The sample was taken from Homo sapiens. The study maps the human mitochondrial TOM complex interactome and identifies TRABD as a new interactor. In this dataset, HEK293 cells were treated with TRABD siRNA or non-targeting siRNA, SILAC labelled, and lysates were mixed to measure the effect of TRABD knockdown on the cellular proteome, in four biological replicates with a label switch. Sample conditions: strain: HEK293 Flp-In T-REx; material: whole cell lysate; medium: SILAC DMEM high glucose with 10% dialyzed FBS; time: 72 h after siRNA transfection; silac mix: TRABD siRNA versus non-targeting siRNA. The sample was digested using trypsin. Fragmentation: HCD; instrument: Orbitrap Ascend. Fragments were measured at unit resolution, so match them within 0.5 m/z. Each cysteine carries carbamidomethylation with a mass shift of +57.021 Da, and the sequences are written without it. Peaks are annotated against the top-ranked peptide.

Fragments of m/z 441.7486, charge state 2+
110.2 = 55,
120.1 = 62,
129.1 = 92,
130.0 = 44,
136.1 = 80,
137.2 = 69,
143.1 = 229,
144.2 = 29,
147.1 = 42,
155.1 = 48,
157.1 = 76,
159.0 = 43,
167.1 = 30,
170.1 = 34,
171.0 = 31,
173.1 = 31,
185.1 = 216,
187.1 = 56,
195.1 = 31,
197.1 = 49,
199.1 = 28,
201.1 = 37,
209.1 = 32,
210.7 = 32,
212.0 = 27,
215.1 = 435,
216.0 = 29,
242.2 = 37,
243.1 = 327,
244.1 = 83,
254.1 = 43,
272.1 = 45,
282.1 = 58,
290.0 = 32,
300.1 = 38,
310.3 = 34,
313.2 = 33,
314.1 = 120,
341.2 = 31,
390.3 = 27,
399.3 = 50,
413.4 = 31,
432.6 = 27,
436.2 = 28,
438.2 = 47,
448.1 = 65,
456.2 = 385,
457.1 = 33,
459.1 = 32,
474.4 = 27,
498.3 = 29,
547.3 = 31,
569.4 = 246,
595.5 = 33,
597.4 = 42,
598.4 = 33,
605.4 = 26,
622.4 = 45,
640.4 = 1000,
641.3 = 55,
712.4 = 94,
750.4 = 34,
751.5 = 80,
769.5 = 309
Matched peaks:
- y1 +R(+10.01), 185.1
- y2 +D, 300.1
- y3 +V, 399.3
- y4 +G, 456.2
- y5 +L, 569.4
- y6 +A, 640.4
- y7 +E, 769.5
- b2 +LE, 243.1
- b3 +A, 314.1
- y4-H2O, 438.2
- y6-H2O, 622.4
- y7-H2O, 751.5
- a2, 215.1
- y4 iso1, 457.1
- y6 iso1, 641.3
Top hit: LEALGVDR(+10.01)
Estimated confidence: 75%
Next best: IEALPPDK (25%)
More than one sequence is compatible with the scan.